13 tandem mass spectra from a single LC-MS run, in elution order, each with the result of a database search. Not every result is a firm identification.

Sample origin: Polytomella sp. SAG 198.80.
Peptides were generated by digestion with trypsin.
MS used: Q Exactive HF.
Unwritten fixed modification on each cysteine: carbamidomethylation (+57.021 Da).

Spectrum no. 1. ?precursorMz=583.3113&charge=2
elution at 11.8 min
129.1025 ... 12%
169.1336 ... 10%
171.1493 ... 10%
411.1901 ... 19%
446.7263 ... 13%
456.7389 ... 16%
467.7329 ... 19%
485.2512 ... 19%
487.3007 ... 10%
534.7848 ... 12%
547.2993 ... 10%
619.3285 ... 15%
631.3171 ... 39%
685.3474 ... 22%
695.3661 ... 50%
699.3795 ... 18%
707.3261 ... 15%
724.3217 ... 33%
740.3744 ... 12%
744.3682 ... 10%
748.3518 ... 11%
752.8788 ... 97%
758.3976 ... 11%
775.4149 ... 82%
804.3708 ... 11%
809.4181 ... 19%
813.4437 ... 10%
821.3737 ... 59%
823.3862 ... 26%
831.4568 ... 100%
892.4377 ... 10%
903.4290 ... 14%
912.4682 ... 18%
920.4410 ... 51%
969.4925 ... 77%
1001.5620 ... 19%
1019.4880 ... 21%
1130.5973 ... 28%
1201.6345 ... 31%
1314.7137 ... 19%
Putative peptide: PVGHGVCNVVK (confidence 99%)
Error: +0.6 ppm
Bond coverage: 8 of 10
Identified fragments:
* 129.1025 = y1-H2O
* 169.1336 = a2
* 411.1901 = b8++
* 456.7389 = y8++
* 485.2512 = y9++
* 534.7848 = y10++
* 547.2993 = b6
* 619.3285 = y5
* 707.3261 = b7
* 775.4149 = y7
* 821.3737 = b8
* 912.4682 = y8
* 920.4410 = b9
* 969.4925 = y9

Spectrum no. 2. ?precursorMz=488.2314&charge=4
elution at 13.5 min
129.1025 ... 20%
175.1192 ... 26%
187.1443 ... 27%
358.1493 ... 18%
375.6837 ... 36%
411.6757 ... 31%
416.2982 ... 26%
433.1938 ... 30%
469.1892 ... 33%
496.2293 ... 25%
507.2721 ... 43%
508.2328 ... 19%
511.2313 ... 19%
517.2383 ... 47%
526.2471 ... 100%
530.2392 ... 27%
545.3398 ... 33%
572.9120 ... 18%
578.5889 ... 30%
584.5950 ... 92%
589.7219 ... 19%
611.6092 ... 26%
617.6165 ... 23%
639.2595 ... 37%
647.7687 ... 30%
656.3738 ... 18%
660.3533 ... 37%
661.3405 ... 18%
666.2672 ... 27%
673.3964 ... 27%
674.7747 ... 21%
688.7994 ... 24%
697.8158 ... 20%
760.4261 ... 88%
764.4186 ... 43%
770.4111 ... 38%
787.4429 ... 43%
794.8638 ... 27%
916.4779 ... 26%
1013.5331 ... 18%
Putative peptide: VVYGHLDDPENQELKR + a calcium ion in place of two protons (+37.947 Da) (site open) (confidence 90%)
Identified fragments:
* 175.1192 = y1
* 358.1493 = YGH internal
* 411.6757 = b7++
* 416.2982 = y3
* 469.1892 = b8++
* 507.2721 = y8++
* 511.2313 = y12+++
* 530.2392 = y13+++
* 545.3398 = y4
* 584.5950 = y14+++
* 617.6165 = y15+++
* 639.2595 = b11++
* 656.3738 = y5-NH3
* 673.3964 = y5
* 697.8158 = y11++
* 770.4111 = y6-NH3
* 787.4429 = y6
* 794.8638 = y13++
* 916.4779 = y7
* 1013.5331 = y8

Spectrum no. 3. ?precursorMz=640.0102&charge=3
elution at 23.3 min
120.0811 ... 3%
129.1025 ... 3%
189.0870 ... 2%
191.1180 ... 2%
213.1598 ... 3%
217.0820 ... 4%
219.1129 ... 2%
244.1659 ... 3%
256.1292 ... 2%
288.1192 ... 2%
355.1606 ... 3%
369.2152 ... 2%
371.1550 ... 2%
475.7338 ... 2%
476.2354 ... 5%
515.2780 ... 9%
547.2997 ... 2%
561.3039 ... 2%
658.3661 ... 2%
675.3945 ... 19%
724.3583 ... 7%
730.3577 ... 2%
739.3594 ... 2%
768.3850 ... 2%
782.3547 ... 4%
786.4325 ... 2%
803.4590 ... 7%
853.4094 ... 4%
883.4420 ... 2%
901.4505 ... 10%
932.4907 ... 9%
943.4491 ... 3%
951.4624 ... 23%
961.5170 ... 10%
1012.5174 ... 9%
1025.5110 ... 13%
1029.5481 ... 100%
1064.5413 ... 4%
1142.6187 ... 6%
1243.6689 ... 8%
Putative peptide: SEATLATTIPEQPGAFRK with an M+1 precursor (confidence 90%)
Bond coverage: 7 of 17
Identified fragments:
* 120.0811 = F immonium
* 129.1025 = y1-H2O
* 189.0870 = a2
* 191.1180 = AF-CO internal
* 217.0820 = b2
* 219.1129 = AF internal
* 288.1192 = b3
* 355.1606 = PEQ internal
* 371.1550 = b4-H2O
* 515.2780 = y9++
* 658.3661 = y6-NH3
* 675.3945 = y6
* 786.4325 = y7-NH3
* 803.4590 = y7
* 932.4907 = y8
* 1012.5174 = y9-NH3
* 1029.5481 = y9
* 1243.6689 = y11

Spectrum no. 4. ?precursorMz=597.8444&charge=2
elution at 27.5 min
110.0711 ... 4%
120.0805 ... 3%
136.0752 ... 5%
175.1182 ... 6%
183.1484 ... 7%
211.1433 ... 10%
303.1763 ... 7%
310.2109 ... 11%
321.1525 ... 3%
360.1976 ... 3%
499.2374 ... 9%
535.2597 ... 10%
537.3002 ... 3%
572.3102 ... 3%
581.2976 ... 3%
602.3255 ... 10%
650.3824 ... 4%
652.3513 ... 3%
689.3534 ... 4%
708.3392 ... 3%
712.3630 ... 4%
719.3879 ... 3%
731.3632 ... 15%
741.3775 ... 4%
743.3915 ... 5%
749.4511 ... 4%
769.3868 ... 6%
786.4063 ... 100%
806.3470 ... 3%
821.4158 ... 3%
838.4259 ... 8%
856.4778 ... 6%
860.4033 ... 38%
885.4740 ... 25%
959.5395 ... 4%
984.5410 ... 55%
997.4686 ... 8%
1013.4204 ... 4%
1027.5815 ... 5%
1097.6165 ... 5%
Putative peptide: PIVVPSLEGQR (confidence 99%)
Error: -2.2 ppm
Bond coverage: 9 of 10
Identified fragments:
* 175.1182 = y1
* 183.1484 = a2
* 211.1433 = b2
* 303.1763 = y2
* 310.2109 = b3
* 360.1976 = y3
* 602.3255 = y5
* 689.3534 = y6
* 769.3868 = y7-NH3
* 786.4063 = y7
* 885.4740 = y8
* 984.5410 = y9
* 1097.6165 = y10

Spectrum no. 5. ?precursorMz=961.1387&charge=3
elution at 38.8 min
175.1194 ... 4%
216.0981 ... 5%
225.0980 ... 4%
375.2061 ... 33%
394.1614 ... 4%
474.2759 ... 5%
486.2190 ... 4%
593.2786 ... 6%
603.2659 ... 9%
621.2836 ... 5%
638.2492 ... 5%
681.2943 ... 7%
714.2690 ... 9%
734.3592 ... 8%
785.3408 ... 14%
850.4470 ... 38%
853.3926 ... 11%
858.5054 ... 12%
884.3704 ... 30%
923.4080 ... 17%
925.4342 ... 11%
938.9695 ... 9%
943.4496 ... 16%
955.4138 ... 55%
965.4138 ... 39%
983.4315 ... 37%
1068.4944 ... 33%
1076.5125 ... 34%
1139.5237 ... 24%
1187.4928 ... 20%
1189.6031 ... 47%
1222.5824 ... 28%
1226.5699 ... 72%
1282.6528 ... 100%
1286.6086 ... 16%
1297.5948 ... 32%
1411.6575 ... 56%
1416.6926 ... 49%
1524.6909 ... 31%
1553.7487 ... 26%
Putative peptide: SPTPSSNNPTPAANNNEETVILSAVPMK with an M+1 precursor (confidence 55%)
Identified fragments:
* 375.2061 = y3
* 474.2759 = y4
* 785.3408 = b8
* 858.5054 = y8
* 965.4138 = b10-H2O
* 983.4315 = b10
* 1222.5824 = b13

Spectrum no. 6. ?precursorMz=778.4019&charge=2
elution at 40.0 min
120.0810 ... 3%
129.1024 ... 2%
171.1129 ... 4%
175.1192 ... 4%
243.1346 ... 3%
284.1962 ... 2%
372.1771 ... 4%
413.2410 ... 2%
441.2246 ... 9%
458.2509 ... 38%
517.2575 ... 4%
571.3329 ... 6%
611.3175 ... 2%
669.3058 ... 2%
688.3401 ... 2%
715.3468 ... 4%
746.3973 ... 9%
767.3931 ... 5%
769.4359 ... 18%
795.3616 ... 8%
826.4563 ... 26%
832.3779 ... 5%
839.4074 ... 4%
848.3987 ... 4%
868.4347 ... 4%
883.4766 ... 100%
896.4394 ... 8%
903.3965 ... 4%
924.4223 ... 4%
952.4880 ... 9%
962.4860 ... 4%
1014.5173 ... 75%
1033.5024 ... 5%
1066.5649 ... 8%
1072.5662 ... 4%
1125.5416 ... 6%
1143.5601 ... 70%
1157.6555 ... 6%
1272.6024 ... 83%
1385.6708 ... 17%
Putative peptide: IAVEEMGGPTIPWR (confidence 75%)
Identified fragments:
* 171.1129 = AV internal
* 175.1192 = y1
* 284.1962 = b3
* 413.2410 = b4
* 441.2246 = y3-NH3
* 458.2509 = y3
* 571.3329 = y4
* 769.4359 = y6
* 826.4563 = y7
* 883.4766 = y8
* 1014.5173 = y9
* 1125.5416 = y10-H2O
* 1143.5601 = y10
* 1272.6024 = y11

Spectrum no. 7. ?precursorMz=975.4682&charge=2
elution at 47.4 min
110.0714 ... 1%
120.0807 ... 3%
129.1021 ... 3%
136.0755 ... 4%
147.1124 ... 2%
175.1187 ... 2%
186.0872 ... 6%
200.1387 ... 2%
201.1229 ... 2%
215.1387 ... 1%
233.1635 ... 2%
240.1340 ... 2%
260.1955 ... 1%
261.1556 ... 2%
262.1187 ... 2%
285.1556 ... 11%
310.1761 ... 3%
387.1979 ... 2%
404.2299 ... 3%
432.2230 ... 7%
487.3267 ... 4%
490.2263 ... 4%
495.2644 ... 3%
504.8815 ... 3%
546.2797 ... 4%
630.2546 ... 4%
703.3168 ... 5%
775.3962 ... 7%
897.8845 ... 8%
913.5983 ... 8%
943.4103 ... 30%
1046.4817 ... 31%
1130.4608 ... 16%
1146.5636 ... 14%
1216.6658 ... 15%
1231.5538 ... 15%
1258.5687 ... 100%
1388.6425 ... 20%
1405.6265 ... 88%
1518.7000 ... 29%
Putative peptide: ANVFIFPDLNTGNNTYK, carrying a sodium ion in place of a proton (+21.982 Da) at an undetermined site (confidence 40%)
Identified fragments:
* 120.0807 = F immonium
* 129.1021 = y1-H2O
* 136.0755 = Y immonium
* 147.1124 = y1
* 186.0872 = b2
* 285.1556 = b3
* 310.1761 = y2
* 404.2299 = a4
* 432.2230 = b4
* 703.3168 = y12++
* 1258.5687 = y11
* 1405.6265 = y12
* 1518.7000 = y13

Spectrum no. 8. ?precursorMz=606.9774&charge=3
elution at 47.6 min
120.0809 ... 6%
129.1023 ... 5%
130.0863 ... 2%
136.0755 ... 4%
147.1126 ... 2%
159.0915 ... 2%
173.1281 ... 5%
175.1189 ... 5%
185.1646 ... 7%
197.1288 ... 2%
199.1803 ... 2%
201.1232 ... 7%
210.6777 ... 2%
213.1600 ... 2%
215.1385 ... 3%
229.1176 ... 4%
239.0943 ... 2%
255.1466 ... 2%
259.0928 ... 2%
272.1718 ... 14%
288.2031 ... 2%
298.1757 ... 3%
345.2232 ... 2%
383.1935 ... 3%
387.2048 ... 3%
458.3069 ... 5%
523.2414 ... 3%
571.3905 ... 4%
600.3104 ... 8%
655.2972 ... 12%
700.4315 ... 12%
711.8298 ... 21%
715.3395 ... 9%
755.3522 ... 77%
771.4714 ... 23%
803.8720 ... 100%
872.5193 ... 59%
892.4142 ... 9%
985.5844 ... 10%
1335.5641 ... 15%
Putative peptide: LVPSLLNVMDDAQEPR + a sodium ion in place of a proton (+21.982 Da) (site open) (confidence 90%)
Identified fragments:
* 173.1281 = SL-CO internal
* 175.1189 = y1
* 185.1646 = a2
* 197.1288 = VP internal
* 201.1232 = SL internal
* 213.1600 = b2
* 255.1466 = y2-NH3
* 272.1718 = y2
* 298.1757 = PSL internal
* 600.3104 = y5
* 655.2972 = y11++
* 711.8298 = y12++
* 715.3395 = y6
* 755.3522 = y13++
* 803.8720 = y14++

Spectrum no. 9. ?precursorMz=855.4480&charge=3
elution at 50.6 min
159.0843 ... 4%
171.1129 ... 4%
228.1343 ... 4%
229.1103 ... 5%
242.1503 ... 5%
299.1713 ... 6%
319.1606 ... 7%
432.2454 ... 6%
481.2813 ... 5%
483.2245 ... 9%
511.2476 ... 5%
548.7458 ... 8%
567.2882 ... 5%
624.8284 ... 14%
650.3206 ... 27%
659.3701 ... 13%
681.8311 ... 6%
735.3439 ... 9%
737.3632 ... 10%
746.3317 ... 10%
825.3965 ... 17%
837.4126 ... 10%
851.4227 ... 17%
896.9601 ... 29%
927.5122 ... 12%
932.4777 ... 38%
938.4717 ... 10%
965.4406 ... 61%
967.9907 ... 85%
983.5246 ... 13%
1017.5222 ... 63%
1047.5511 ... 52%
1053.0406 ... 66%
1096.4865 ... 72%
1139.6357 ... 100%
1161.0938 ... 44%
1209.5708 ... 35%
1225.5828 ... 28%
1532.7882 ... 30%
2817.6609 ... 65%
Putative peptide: VAASEAVAASEAIANAYRPPWYVR with an M+2 precursor (confidence 90%)
Bond coverage: 7 of 23
Identified fragments:
* 171.1129 = b2
* 242.1503 = b3
* 299.1713 = IAN internal
* 511.2476 = b6-H2O
* 896.9601 = y15++
* 932.4777 = y16++
* 967.9907 = y17++
* 1017.5222 = y18++
* 1053.0406 = y19++
* 1161.0938 = y21++

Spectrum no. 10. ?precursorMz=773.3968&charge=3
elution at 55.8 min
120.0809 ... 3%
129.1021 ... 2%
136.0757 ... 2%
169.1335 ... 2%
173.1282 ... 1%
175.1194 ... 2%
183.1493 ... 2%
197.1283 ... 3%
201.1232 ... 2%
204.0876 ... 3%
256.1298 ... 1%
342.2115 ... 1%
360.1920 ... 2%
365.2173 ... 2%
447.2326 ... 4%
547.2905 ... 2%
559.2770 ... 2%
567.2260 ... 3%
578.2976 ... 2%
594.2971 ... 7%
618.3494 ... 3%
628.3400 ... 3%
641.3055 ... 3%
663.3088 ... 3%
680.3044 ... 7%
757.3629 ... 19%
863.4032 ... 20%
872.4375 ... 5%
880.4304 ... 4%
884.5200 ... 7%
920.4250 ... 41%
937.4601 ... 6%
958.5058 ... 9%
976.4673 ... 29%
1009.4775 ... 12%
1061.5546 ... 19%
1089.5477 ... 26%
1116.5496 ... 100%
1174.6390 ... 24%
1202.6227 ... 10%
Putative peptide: IALEQQVDGIIPVYYFGQSR and a sodium ion in place of a proton (+21.982 Da), position not fixed by the fragments (confidence 40%)
Identified fragments:
* 120.0809 = F immonium
* 136.0757 = Y immonium
* 169.1335 = PV-CO internal
* 175.1194 = y1
* 197.1283 = PV internal
* 360.1920 = PVY internal
* 447.2326 = y4
* 559.2770 = b5-H2O
* 594.2971 = y5
* 757.3629 = y6
* 920.4250 = y7
* 976.4673 = b9
* 1061.5546 = a10
* 1089.5477 = b10
* 1116.5496 = y9
* 1174.6390 = a11
* 1202.6227 = b11

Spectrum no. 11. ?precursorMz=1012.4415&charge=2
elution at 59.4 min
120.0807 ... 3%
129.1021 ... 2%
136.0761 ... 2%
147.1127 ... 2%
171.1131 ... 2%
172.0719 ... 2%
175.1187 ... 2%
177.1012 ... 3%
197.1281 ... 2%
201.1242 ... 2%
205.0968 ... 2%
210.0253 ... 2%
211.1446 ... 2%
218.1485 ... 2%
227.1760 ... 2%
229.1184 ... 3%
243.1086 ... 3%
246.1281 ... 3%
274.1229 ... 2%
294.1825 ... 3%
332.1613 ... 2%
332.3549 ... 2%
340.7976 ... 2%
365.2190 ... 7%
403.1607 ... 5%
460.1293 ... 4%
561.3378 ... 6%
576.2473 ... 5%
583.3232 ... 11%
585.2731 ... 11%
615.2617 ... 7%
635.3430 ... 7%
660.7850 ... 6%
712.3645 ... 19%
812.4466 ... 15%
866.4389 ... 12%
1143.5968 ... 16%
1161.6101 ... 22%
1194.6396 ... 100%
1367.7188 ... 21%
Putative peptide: GFGGDDDSEGFNLEAFFAK with an M+1 precursor (confidence 90%)
Bond coverage: 6 of 18
Identified fragments:
* 120.0807 = F immonium
* 129.1021 = y1-H2O
* 147.1127 = y1
* 177.1012 = a2
* 201.1242 = y2-NH3
* 205.0968 = b2
* 218.1485 = y2
* 365.2190 = y3
* 583.3232 = y5
* 712.3645 = y6

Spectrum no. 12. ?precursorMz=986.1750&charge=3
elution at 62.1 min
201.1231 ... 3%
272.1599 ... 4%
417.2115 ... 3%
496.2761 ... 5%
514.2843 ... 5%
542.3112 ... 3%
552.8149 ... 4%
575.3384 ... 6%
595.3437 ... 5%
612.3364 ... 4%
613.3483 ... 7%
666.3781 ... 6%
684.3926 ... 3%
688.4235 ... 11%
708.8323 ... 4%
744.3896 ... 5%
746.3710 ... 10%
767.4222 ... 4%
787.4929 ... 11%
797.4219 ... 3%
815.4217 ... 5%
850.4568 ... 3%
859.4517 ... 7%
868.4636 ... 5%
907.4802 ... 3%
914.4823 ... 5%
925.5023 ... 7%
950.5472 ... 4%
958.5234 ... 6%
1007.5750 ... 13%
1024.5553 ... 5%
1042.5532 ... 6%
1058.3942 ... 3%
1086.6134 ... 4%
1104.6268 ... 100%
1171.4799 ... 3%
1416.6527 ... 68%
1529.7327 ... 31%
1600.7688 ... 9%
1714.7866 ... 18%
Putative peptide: IDIGPVYTVNPQERLKYGSYFGPDAR with an M+1 precursor (confidence 25%) / ALLSQNITFSCTSTKRPVSVSSCGSLR (confidence 10%)
Identified fragments, assuming the first:
* 201.1231 = a2
* 496.2761 = b5
* 595.3437 = b6
* 859.4517 = b8
* 958.5234 = b9

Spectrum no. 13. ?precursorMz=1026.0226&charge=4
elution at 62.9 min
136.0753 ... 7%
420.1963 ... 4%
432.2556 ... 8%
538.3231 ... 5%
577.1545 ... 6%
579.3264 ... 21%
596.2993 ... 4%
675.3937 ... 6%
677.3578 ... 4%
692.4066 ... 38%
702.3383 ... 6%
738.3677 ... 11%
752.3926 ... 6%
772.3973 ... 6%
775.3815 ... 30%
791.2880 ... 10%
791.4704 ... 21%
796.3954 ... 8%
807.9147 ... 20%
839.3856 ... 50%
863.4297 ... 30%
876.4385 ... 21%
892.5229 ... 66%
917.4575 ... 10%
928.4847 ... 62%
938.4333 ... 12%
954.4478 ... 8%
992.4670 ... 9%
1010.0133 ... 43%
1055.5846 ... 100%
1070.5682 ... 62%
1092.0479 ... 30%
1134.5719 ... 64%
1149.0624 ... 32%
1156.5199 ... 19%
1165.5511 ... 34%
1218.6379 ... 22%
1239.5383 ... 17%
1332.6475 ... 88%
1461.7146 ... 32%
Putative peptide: VKNPWPNVDAHSGVLLQYYNITEENYYTVLFAVSR with an M+1 precursor (confidence 50%) / VKNPWPNVDAHSGVLLQYYN[Deamidated]ITEENYYTVLFAVSR (confidence 40%)
Identified fragments, assuming the first:
* 136.0753 = Y immonium
* 432.2556 = y4
* 579.3264 = y5
* 675.3937 = y6-NH3
* 692.4066 = y6
* 791.4704 = y7
* 807.9147 = b15++
* 892.5229 = y8
* 928.4847 = b17++
* 1010.0133 = b18++
* 1055.5846 = y9
* 1218.6379 = y10
* 1461.7146 = y12